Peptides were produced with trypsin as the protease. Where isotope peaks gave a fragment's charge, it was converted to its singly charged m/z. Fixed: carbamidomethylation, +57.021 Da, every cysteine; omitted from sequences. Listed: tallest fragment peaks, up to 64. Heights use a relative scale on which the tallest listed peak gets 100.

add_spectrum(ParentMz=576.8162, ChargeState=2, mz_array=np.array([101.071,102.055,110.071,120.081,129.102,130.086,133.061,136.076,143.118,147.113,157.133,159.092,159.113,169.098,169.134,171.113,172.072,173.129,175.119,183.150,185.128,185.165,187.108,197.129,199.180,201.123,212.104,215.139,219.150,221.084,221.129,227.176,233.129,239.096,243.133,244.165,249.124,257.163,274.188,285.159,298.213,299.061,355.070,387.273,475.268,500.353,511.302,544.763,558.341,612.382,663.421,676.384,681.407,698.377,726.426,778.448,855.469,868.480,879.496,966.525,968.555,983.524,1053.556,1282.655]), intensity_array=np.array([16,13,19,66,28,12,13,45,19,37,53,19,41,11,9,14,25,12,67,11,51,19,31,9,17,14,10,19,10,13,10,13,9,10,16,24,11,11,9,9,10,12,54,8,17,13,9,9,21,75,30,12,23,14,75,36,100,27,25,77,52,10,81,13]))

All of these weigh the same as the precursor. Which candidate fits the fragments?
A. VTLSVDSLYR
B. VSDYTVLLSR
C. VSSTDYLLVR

Final answer: C, VSSTDYLLVR. The number of matched b and y ions is 3 for A, 4 for B and 10 for C.

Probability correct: 0.99
Fragment annotation: 136.076 (Y immonium), 159.113 (a2), 169.098 (b2-H2O), 175.119 (y1), 187.108 (b2), 257.163 (y2-NH3), 274.188 (y2), 387.273 (y3), 500.353 (y4), 663.421 (y5), 778.448 (y6), 879.496 (y7), 966.525 (y8), 1053.556 (y9)